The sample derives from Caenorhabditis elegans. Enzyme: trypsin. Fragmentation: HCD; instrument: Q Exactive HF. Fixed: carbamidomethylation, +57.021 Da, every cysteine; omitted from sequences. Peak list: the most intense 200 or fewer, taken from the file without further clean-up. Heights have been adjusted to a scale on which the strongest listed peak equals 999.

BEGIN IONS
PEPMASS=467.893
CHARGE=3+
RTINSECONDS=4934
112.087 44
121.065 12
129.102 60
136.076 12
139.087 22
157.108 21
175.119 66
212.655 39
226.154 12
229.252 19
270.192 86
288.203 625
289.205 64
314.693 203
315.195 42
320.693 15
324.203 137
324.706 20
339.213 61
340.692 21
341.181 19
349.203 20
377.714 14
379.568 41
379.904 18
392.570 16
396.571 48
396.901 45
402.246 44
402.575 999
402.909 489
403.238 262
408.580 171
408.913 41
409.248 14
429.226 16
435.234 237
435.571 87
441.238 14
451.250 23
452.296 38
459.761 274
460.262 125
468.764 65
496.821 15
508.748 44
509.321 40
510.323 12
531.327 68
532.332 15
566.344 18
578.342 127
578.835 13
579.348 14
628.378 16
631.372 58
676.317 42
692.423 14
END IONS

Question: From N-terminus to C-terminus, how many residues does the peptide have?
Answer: Peptide length = 11 residues.

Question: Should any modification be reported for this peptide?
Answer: Yep: phosphorylation on S3 and phosphorylation on S6.

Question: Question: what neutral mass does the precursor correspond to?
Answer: Neutral mass: 1400.657 Da; formula: (m/z − 1.00728) × 3.

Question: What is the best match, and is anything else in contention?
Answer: RIS[+79.9663]LGS[+79.9663]PKDLR 0.99

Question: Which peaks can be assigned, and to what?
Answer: y2 at 288.20, precursor-98^3 at 435.23, y5^2 at 314.69, precursor-98^3 13C at 435.57, b2 at 270.19, y4 at 531.33, y1 at 175.12, y2 13C at 289.21, b3-98 at 339.21, Imm-R-17 at 112.09, b9-98^2 at 508.75, y5^2 13C at 315.20, b6-98 at 676.32, b5-98 at 509.32, b4-98 at 452.30, y1-18 at 157.11, y6-98^2 at 349.20, int PKD at 341.18, y5 at 628.38, y4 13C at 532.33, y7-98^2 at 377.71, b5-98 13C at 510.32

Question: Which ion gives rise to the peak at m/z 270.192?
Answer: m/z 270.192 represents b2, namely the first 2 residues (RI), charge 1+.

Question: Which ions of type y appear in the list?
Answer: y1, y2, y4 and y5.